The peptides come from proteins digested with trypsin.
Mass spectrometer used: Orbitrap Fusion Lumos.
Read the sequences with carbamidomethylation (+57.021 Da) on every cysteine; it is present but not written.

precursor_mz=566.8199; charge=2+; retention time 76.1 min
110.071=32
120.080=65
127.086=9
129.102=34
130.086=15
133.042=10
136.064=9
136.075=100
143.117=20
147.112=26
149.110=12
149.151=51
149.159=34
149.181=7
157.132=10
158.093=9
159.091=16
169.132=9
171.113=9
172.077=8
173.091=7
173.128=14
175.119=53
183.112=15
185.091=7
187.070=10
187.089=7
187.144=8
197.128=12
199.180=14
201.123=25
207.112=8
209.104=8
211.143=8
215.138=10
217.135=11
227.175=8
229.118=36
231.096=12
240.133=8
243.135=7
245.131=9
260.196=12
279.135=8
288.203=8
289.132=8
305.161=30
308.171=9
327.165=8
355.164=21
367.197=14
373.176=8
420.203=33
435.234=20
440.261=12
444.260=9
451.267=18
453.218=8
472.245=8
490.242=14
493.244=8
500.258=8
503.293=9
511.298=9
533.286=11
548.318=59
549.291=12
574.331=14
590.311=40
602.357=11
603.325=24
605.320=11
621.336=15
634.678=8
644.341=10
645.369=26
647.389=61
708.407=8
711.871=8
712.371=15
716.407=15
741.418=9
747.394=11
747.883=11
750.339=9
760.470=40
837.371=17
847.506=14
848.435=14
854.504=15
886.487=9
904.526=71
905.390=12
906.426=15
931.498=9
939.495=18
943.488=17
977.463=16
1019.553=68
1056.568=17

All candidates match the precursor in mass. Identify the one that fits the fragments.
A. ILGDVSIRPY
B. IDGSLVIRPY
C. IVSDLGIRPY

B, which is IDGSLVIRPY. Number of matched b and y ions: 6 for A, 11 for B and 5 for C.

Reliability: very high, 99%
Annotated peaks:
Y immonium	136.075
y8	904.526
y9	1019.553
y5	647.389
y4	548.318
y6	760.470
b2	229.118
a2	201.123
b4-H2O	355.164
y3	435.234
b8	854.504
y7	847.506
y8-NH3^2+	444.260
y2	279.135
b4	373.176